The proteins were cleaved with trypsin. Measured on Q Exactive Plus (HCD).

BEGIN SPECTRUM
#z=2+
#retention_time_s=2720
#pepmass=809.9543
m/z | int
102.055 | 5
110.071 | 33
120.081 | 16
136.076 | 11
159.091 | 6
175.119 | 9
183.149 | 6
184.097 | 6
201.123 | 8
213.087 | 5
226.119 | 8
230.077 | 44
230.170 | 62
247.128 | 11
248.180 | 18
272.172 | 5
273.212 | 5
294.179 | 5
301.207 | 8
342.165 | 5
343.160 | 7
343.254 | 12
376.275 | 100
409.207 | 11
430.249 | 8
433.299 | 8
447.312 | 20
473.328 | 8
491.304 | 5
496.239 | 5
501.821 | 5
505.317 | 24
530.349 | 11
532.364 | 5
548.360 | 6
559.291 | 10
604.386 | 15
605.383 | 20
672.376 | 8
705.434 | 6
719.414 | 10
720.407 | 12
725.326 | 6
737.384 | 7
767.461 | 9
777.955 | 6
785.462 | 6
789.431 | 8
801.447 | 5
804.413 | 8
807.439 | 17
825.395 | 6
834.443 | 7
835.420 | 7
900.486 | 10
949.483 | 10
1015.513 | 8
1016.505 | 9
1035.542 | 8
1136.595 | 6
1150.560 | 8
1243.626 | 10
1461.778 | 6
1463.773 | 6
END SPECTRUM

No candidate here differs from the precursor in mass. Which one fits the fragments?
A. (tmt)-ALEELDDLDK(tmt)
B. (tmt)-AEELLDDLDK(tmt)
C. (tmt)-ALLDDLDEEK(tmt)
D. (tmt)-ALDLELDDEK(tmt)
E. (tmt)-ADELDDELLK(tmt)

Answer: B
Compare the matched b and y ions: 11 for A, 13 for B, 4 for C, 4 for D and 3 for E.

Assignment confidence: 99%
Ion assignments:
ion	m/z
immonium E	102.055
whole tag	230.170
a1	273.212
b1	301.207
y1	376.275
y5-NH3 2+	409.207
b2	430.249
y2	491.304
b3	559.291
y3	604.386
b4	672.376
y4	719.414
b5	785.462
y5	834.443
b6	900.486
b7	1015.513
b9	1243.626